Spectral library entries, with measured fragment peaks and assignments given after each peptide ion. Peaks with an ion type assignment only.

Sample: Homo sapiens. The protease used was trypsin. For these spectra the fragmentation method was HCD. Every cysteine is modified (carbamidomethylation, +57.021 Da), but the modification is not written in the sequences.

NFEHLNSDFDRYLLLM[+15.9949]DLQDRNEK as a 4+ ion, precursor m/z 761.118
101.072 21 Imm-Q
102.055 32 Imm-E
110.072 59 Imm-H
120.081 100 Imm-F
129.103 55 y(1)-H2O
130.087 35 y(1)-NH3
136.076 46 Imm-Y
147.113 66 y(1)
234.124 73 a(2)
258.145 16 y(2)-H2O
262.118 27 b(2)
273.654 15 y(4)++
391.161 21 b(3)
451.739 42 y(7)++
528.218 19 b(4)
641.308 24 b(5)
661.327 17 y(5)
695.683 16 y(16)+++
745.117 52 precursor-CH4SO++++
745.369 65 precursor-CH4SO++++ iso1
745.617 75 precursor-CH4SO++++ iso2
756.861 15 precursor-NH3++++
757.112 42 precursor-NH3++++ iso1
757.363 45 precursor-NH3++++ iso2
789.390 29 y(6)
826.379 23 b(13)++
838.749 24 y(20)+++
874.412 15 b(14)-NH3++
882.918 22 b(14)++
884.434 39 y(21)+++
927.451 20 y(22)+++
1070.489 18 b(17)++
Est. probability: 99%

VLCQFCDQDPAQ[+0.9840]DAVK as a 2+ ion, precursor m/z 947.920
185.165 13 a(2)
213.160 15 b(2)
274.120 12 internal LC
289.097 47 internal CQ
298.138 5 internal PAQ[+0.9840]
317.218 12 y(3)
373.190 27 b(3)
402.180 6 internal LCQ
413.164 4 internal DPAQ[+0.9840]
432.242 22 y(4)
436.163 19 internal CQF
501.251 6 b(4)
561.286 6 y(5)
583.274 6 internal PAQ[+0.9840]DAV
620.322 6 a(5)
648.315 15 b(5)
729.377 100 y(7)
833.327 5 y(14)-NH3++
841.842 14 y(14)++
844.405 18 y(8)
972.462 13 y(9)
1087.490 44 y(10)
1166.450 11 b(9)
1230.503 12 y(11)-NH3
1247.522 63 y(11)
1394.585 72 y(12)
1505.621 15 y(13)-NH3
1522.635 13 y(13)
Est. probability: 99%

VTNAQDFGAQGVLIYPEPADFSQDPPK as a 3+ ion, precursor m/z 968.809
101.072 12 Imm-Q
120.081 31 Imm-F
129.103 21 y(1)-H2O
130.087 12 y(1)-NH3
136.076 44 Imm-Y
147.113 17 y(1)
199.109 16 internal PE-CO
199.181 9 internal LI-CO
201.124 11 b(2)
227.103 28 internal PE
227.177 9 internal LI
244.167 19 y(2)
257.125 8 internal GAQ
341.219 60 y(3)
386.207 9 b(4)
514.263 18 b(5)
551.265 24 y(10)++
664.314 22 y(12)++
745.847 19 y(13)++
759.337 8 b(7)-NH3
776.360 11 b(7)
818.398 13 y(7)
1032.470 10 b(10)
1061.511 13 a(11)
1072.471 8 b(11)-NH3
1089.499 31 b(11)
1101.524 58 y(10)
1188.564 20 b(12)
1230.578 8 y(11)
1251.104 15 y(23)-H2O++
1301.649 18 b(13)
1327.620 100 y(12)
1490.676 18 y(13)
Est. probability: 99%

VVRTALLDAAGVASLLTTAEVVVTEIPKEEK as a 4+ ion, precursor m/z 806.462
129.103 34 y(1)-H2O
130.087 17 y(1)-NH3
147.113 32 y(1)
173.129 39 internal SL-CO
201.124 37 internal SL
226.156 13 internal PK
228.135 12 internal AGV
276.156 15 y(2)
434.766 40 b(8)++
470.284 40 b(9)++
505.804 12 b(10)++
506.306 14 b(10)++ iso1
534.315 46 b(11)++
583.852 20 b(12)++
630.347 73 y(5)
640.420 18 b(6)
653.878 12 b(14)-H2O++
743.436 19 y(6)
753.501 13 b(7)
786.430 14 y(14)++
836.956 29 y(15)++
837.455 36 y(15)++ iso1
868.526 41 b(8)
893.498 38 y(16)++
939.564 26 b(9)
973.519 41 y(8)
993.553 26 y(18)++
1029.072 38 y(19)++
1067.624 100 b(11)
1072.590 39 y(9)
1107.109 22 y(21)++
1171.666 37 y(10)
1270.736 21 y(11)
Est. probability: 99%